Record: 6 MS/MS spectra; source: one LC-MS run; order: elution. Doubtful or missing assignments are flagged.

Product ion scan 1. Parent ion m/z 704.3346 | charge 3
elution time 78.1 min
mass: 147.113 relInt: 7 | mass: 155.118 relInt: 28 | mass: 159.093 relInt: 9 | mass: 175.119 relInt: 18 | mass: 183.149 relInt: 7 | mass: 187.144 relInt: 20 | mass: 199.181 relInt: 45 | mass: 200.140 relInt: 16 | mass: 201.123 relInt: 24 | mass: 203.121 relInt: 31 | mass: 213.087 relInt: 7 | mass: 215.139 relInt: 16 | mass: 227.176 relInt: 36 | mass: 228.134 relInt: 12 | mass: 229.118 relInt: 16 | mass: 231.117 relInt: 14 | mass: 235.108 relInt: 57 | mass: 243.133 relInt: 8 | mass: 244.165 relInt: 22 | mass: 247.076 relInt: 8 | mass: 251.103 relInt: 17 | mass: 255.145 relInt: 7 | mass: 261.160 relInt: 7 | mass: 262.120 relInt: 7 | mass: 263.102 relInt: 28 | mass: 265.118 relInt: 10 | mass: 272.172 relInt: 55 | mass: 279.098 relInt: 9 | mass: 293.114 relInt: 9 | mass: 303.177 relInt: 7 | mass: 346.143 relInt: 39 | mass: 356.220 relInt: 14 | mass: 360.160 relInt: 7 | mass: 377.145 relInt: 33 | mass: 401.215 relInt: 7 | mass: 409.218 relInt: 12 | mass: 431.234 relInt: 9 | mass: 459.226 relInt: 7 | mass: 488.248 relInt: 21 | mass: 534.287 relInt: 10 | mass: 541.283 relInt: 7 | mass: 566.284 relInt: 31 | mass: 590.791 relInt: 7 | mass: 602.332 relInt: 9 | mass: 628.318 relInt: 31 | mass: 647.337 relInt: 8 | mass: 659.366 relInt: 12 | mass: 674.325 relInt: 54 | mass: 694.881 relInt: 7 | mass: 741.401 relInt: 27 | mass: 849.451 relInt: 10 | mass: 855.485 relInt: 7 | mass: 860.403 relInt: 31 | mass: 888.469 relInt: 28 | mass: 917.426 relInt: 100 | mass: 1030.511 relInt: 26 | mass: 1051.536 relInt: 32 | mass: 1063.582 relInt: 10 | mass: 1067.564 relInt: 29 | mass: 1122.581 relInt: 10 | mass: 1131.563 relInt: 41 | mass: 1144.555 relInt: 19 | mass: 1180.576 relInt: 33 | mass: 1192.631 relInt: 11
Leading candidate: VMDIIDYEPDIM[+15.9949]HIFSR as its M+1 isotope 75%; alternatively something unlisted 25%
What each peak is: y1 at 175.119, a2 at 203.121, b2 at 231.117, b3 at 346.143, y3 at 409.218, a4 at 431.234, b4 at 459.226, y9-CH4SO²⁺ at 534.287, y9²⁺ at 566.284, y5 at 659.366, y7-CH4SO at 855.485, y9-CH4SO at 1067.564, y9 at 1131.563

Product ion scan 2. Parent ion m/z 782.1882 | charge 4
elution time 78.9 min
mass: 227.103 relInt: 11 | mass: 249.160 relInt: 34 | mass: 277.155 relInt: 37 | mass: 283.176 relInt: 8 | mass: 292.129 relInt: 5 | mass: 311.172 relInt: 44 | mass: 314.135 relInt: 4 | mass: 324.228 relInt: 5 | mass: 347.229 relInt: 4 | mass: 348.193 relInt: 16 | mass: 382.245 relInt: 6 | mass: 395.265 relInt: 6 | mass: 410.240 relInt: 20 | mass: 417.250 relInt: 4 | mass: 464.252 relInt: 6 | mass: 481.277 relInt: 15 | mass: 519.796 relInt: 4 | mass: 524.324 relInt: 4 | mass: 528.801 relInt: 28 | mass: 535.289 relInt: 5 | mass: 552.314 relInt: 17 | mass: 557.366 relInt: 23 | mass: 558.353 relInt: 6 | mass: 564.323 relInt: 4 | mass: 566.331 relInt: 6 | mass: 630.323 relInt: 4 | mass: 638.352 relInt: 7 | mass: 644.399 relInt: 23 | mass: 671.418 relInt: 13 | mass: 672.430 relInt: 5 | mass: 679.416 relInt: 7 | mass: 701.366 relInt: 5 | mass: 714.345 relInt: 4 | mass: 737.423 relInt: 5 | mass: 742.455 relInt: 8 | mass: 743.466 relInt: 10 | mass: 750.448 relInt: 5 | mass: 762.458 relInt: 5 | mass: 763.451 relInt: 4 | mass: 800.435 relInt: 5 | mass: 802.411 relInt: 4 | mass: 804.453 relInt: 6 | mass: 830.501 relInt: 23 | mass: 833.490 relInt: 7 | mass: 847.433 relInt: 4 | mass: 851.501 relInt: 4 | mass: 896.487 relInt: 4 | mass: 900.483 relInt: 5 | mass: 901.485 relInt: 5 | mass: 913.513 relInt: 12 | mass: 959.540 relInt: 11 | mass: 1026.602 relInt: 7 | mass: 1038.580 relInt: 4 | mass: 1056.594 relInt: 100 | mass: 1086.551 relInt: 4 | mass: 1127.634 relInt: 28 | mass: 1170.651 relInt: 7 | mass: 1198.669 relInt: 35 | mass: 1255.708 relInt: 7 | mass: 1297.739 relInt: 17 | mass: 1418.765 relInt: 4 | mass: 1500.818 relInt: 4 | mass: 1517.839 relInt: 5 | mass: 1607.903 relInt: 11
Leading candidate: YLAPLLAGNLTAGYVPNVVAAPESVSPLTVK as its M+1 isotope 99%
Molecular formula: C145H234N34O42
What each peak is: int PE at 227.103, a2 at 249.160, b2 at 277.155, int AGY at 292.129, int VPN at 311.172, int PES at 314.135, int PLL at 324.228, y3 at 347.229, b3 at 348.193, int LAPL at 395.265, int VPNV at 410.240, int PNVVA at 481.277, y10-H2O²⁺ at 519.796, y10²⁺ at 528.801, int PNVVAA at 552.314, y5 at 557.366, y11²⁺ at 564.323, int PLLAGN at 566.331, y6 at 644.399, b6 at 671.418, b7 at 742.455, y7 at 743.466, y16²⁺ at 804.453, y8 at 830.501, b9-NH3 at 896.487, b9 at 913.513, y9 at 959.540, b10 at 1026.602, y10-H2O at 1038.580, y10 at 1056.594, b11 at 1127.634, b13 at 1255.708, y13 at 1297.739, b14 at 1418.765, b15-NH3 at 1500.818, b15 at 1517.839, y16 at 1607.903

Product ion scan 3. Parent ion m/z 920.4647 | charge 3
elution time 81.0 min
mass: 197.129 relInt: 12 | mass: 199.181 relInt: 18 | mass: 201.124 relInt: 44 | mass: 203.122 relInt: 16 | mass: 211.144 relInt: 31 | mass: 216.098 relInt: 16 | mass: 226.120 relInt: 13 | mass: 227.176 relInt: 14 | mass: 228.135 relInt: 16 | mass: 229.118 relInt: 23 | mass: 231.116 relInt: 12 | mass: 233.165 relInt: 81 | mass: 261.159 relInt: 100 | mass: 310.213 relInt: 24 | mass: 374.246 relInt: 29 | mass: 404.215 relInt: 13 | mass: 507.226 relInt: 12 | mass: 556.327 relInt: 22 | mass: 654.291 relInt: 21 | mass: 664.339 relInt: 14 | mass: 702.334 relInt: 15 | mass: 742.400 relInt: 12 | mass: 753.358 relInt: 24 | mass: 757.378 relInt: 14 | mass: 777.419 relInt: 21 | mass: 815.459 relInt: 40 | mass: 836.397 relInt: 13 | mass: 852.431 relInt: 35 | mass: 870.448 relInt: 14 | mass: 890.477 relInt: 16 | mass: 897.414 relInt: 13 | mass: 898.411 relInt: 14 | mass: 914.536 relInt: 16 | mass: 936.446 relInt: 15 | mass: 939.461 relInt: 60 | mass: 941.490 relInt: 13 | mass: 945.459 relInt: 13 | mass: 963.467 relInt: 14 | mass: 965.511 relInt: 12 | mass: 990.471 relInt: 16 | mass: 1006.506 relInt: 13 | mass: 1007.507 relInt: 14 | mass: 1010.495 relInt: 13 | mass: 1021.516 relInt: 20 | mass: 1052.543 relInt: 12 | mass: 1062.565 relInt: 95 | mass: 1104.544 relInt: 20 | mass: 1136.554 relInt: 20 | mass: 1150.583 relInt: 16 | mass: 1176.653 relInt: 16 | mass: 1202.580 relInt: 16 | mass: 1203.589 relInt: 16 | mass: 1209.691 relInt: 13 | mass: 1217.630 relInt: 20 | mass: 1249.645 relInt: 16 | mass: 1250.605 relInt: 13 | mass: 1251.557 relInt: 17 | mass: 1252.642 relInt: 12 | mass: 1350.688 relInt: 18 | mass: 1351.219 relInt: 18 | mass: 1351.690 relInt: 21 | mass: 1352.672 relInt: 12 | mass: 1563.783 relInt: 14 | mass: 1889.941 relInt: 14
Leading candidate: IFLIGSTHPGPEN[+0.9840]LMEMLLM[+15.9949]IDAAK as its M+1 isotope 60%; alternatively something unlisted 40%
What each peak is: y2-NH3 at 201.124, a2 at 233.165, b2 at 261.159, b3 at 374.246, y4 at 404.215, y6 at 664.339, y7 at 777.419, y17-H2O²⁺ at 936.446, y17²⁺ at 945.459, y21-CH4SO²⁺ at 1104.544, y21²⁺ at 1136.554, y10 at 1150.583, y11-CH4SO at 1217.630, b12 at 1249.645, y17 at 1889.941

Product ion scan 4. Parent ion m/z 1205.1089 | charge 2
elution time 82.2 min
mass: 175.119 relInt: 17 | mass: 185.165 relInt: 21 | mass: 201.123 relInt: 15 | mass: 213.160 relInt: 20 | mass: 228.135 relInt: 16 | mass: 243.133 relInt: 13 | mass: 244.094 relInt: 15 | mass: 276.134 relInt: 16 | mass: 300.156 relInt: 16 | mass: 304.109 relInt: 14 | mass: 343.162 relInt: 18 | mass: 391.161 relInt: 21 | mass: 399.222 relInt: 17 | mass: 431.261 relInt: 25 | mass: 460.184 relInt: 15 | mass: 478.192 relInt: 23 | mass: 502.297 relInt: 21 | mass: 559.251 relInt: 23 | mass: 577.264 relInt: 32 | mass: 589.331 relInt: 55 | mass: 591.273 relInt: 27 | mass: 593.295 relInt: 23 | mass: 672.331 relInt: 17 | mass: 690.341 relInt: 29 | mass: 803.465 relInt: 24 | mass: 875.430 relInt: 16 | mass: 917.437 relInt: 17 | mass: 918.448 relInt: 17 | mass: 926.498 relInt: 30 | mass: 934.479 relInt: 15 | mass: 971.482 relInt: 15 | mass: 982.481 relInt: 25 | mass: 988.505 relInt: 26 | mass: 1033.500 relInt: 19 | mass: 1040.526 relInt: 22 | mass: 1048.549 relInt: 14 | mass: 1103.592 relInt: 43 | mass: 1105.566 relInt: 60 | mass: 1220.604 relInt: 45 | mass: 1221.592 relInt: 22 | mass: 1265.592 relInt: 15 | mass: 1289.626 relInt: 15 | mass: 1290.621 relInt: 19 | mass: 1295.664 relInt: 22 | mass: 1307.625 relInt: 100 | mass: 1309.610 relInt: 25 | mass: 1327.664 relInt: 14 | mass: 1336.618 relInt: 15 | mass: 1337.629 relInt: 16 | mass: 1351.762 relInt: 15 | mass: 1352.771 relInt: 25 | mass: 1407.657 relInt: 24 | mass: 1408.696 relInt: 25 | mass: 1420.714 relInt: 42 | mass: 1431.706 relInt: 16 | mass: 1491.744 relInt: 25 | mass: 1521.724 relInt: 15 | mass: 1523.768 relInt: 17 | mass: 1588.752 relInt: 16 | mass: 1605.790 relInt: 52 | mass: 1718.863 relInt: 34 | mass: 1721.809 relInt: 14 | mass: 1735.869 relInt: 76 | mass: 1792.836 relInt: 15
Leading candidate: ISFQDVINAISN[+0.9840]GNMTLSAGNLK as its M+1 isotope 90%
Molecular formula: C103H170N28O36S
What each peak is: int VI-CO at 185.165, b2 at 201.123, int VI at 213.160, int IN at 228.135, int QD at 244.094, int FQ at 276.134, int QDV at 343.162, int FQD at 391.161, y4 at 431.261, int SFQD at 478.192, y5 at 502.297, y6 at 589.331, b5 at 591.273, b6-H2O at 672.331, b6 at 690.341, y8 at 803.465, b9-NH3 at 971.482, b9 at 988.505, y10 at 1048.549, y11 at 1105.566, y12 at 1220.604, y13-H2O at 1289.626, y13-NH3 at 1290.621, y13 at 1307.625, y14 at 1420.714, y15 at 1491.744, b15-NH3 at 1588.752, b15 at 1605.790, y17 at 1718.863

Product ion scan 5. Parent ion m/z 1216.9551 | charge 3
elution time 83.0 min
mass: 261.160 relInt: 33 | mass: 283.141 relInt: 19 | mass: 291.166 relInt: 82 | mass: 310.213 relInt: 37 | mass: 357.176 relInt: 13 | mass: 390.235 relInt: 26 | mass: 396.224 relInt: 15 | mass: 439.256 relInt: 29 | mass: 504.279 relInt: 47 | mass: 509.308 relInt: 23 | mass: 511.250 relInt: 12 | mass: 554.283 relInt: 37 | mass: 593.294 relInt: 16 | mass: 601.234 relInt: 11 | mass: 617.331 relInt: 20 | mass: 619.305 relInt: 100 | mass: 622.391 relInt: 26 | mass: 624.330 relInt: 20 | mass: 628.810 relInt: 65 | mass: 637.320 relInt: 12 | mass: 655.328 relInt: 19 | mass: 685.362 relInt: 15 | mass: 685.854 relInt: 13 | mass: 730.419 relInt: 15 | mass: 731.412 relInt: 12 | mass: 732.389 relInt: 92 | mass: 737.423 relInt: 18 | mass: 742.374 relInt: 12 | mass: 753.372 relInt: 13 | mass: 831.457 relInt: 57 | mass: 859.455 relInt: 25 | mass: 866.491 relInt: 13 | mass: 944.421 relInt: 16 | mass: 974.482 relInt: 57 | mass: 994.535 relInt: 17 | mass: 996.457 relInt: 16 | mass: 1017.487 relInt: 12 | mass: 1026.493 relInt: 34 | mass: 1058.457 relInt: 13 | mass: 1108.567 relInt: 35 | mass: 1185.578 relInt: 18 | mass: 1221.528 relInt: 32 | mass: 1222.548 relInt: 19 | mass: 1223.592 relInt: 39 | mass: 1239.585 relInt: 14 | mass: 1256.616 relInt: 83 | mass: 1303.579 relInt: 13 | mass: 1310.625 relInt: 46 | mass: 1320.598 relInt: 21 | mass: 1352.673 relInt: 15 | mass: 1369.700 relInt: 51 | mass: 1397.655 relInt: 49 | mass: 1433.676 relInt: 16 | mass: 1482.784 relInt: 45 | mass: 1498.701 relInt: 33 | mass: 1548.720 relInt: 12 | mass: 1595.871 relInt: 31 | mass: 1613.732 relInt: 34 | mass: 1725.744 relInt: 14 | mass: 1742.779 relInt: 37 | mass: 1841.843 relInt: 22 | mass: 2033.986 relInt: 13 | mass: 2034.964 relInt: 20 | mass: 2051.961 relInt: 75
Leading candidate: LFIQDLEDPNALLIPIVEDTSSDNYVIDNVGSK as its M+2 isotope 99%
Molecular formula: C162H256N38O57
What each peak is: b2 at 261.160, int PNA at 283.141, y3 at 291.166, int PIV at 310.213, int IQD at 357.176, y4 at 390.235, int PNAL at 396.224, int PIVE at 439.256, y5 at 504.279, int PNALL at 509.308, int PIVED at 554.283, b5 at 617.331, y6 at 619.305, int PNALLI at 622.391, int PIVEDT at 655.328, b6 at 730.419, y7 at 732.389, y8 at 831.457, b7 at 859.455, b8 at 974.482, y19-H2O²⁺ at 1017.487, y19²⁺ at 1026.493, y10 at 1108.567, b10 at 1185.578, y11 at 1223.592, b11-NH3 at 1239.585, b11 at 1256.616, y12 at 1310.625, b12-NH3 at 1352.673, b12 at 1369.700, y13 at 1397.655, b13 at 1482.784, y14 at 1498.701, b14 at 1595.871, y15 at 1613.732, y16-NH3 at 1725.744, y16 at 1742.779, y17 at 1841.843, y19-NH3 at 2034.964, y19 at 2051.961

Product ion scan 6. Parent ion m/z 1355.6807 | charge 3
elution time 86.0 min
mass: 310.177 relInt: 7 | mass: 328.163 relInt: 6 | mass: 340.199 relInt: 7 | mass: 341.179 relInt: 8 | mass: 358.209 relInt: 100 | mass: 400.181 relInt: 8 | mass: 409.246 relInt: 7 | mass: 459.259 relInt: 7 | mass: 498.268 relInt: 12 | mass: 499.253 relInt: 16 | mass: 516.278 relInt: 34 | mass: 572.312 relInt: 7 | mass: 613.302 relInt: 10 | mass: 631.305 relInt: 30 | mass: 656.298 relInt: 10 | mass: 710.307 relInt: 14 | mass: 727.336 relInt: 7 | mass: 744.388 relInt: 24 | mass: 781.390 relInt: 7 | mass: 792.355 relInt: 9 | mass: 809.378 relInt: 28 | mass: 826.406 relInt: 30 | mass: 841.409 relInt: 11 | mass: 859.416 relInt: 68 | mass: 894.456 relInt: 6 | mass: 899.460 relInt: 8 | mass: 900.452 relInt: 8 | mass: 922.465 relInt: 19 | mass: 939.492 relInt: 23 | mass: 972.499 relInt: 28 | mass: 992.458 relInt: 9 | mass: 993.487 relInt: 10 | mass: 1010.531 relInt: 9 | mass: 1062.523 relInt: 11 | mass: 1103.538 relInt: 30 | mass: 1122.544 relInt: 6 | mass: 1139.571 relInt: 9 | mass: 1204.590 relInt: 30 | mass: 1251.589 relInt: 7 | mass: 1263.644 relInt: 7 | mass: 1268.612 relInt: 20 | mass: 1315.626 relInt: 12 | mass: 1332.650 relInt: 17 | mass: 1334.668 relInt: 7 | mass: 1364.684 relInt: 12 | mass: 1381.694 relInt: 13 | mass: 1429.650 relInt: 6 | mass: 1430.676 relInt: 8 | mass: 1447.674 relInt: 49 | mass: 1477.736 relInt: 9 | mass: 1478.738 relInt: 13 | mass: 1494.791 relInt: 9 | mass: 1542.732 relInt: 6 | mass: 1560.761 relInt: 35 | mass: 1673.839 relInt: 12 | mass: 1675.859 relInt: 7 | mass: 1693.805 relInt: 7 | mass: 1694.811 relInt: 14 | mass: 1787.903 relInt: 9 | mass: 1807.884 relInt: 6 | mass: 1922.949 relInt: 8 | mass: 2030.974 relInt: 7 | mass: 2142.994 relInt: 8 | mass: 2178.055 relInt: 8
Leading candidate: AVDNVNNVIAEEILGM[+15.9949]SVFDQNLLDQTMIDLDGTPNK as its M+3 isotope 90%
Molecular formula: C173H281N45O63S2
What each peak is: int NVN at 328.163, y3-H2O at 340.199, y3-NH3 at 341.179, y3 at 358.209, b4 at 400.181, y4 at 459.259, y5-H2O at 498.268, b5 at 499.253, y5 at 516.278, b6 at 613.302, y6 at 631.305, b7-NH3 at 710.307, b7 at 727.336, y7 at 744.388, b8-NH3 at 809.378, b8 at 826.406, y8-H2O at 841.409, y8 at 859.416, y16²⁺ at 894.456, b9-NH3 at 922.465, b9 at 939.492, y9 at 972.499, b10 at 1010.531, y10 at 1103.538, b11-NH3 at 1122.544, b11 at 1139.571, y11 at 1204.590, b12-NH3 at 1251.589, b12 at 1268.612, y12-NH3 at 1315.626, y12 at 1332.650, b13-NH3 at 1364.684, b13 at 1381.694, y13-H2O at 1429.650, y13 at 1447.674, b14 at 1494.791, y14-H2O at 1542.732, y14 at 1560.761, y15 at 1673.839, y16 at 1787.903, y18 at 2030.974, y19 at 2178.055

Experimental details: Taxon: Maribacter sp. MAR_2009_72. Conditions of this sample: strain: MAR_2009_72 (DSM 29384); material: cells; medium: HaHa_100V with 0.3 g/L casamino acids; treatment: galactose; dose: 2 g/L; time: harvest at OD600 0.25. For digestion, trypsin was used. Spectra were recorded on Q Exactive HF using HCD fragmentation.